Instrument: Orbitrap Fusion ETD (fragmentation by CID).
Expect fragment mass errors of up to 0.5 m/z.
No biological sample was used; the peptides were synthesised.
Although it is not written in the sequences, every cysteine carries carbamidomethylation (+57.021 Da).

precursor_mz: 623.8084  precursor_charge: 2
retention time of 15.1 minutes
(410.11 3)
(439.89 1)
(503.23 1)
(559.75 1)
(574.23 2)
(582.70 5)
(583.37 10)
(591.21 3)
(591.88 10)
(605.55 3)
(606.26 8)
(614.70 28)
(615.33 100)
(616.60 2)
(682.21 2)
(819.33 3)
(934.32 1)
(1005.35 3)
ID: QIADHSLM(+15.99)TSK
Reliability: 0.99
PTMs: oxidation on M8 | Molecular formula: C51H87N15O19S | Share of listed intensity explained: 18% | Bonds covered: 2 of 10 | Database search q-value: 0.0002 | Residues whose order the peaks leave open: Q1-I2, A3-D4, H5-K11
Explained peaks:
614.70,precursor-H2O^2
819.33,y7
1005.35,y9